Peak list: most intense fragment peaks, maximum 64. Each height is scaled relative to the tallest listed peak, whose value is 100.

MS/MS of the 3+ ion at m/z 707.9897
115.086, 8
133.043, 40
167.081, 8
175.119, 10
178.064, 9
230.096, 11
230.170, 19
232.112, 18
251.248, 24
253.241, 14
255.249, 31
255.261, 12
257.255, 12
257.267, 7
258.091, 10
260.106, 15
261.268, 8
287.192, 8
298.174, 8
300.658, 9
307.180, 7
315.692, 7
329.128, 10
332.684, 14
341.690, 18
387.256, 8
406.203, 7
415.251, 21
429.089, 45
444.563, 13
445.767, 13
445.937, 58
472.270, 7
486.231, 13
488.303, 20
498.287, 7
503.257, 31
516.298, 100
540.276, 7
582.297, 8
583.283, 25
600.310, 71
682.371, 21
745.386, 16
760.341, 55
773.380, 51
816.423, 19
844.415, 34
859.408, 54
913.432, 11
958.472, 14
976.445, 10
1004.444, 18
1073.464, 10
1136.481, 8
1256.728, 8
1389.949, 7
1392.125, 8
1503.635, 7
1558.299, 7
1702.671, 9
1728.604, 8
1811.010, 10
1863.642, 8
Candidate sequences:
1. (tmt)-GQTPC(cam)AC(cam)C(cam)VVC(cam)PPSGSR (0.99)
Formula: C81[13C]4H141N26[15N]O28S4; Precursor error: +2.2 ppm; Matched intensity: 61%; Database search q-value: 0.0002; Species: Cyprinodon variegatus
Peaks accounted for: y1 (175.119) | y4 (406.203) | y5 (503.257) | y6 (600.310) | y6^2 (300.658) | y7 (760.341) | y8 (859.408) | y9 (958.472) | b1 (287.192) | b2 (415.251) | b3 (516.298) | b5 (773.380) | b6 (844.415) | b7 (1004.444) | y5-NH3 (486.231) | y6-H2O (582.297) | y6-NH3 (583.283) | b3-H2O (498.287) | a2 (387.256) | a3 (488.303) | a5 (745.386) | a6 (816.423) | internal PC(cam)-CO (230.096) | internal C(cam)V-CO (232.112) | internal PC(cam) (258.091) | internal C(cam)V (260.106) | internal PC(cam)A (329.128) | immonium C(cam) (133.043) | tag ion (230.170)

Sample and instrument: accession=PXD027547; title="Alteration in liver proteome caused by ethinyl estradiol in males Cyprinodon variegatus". The biological material was derived from Cyprinodon variegatus. Sample conditions: run type: fraction series; material: liver; sex: male; TMT mix: 5 ethinyl estradiol 100 ng/L pools and 5 solvent control (DMSO) pools; time: 7 days exposure. The proteins underwent trypsin digestion. The mass spectrometer used for acquisition was LTQ Orbitrap Elite.